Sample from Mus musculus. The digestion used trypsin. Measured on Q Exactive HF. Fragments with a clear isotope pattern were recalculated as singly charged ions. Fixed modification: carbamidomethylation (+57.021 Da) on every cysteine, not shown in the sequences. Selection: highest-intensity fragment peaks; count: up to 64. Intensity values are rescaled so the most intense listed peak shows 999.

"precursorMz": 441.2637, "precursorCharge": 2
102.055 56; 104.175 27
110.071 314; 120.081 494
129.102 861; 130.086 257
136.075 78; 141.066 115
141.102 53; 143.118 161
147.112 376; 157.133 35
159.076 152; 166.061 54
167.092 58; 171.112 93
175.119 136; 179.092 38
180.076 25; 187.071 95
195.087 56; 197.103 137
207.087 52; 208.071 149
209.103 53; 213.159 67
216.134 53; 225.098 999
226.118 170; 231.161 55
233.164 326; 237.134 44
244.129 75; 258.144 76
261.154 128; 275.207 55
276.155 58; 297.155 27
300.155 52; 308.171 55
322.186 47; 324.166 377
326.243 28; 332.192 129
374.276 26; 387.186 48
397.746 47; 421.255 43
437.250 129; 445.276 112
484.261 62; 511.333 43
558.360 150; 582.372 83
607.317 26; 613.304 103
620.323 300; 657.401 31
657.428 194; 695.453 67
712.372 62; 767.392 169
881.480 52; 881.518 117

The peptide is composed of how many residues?
A total of 8 residues.

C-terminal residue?
K (lysine).

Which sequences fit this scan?
SHVIIANK (near certain)

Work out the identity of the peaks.
110.07 is Imm-H, 129.10 is y(1)-H2O, 130.09 is y(1)-NH3, 147.11 is y(1), 197.10 is a(2), 207.09 is b(2)-H2O, 213.16 is internal VI, 225.10 is b(2), 237.13 is internal HV, 244.13 is y(2)-NH3, 261.15 is y(2), 324.17 is b(3), 326.24 is internal VII, 332.19 is y(3), 397.75 is y(7)^2+, 437.25 is b(4), 445.28 is y(4), 558.36 is y(5), 657.43 is y(6), 881.52 is precursor

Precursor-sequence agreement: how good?
Calculation gives m/z 441.2638, hence an error of -0.2 ppm.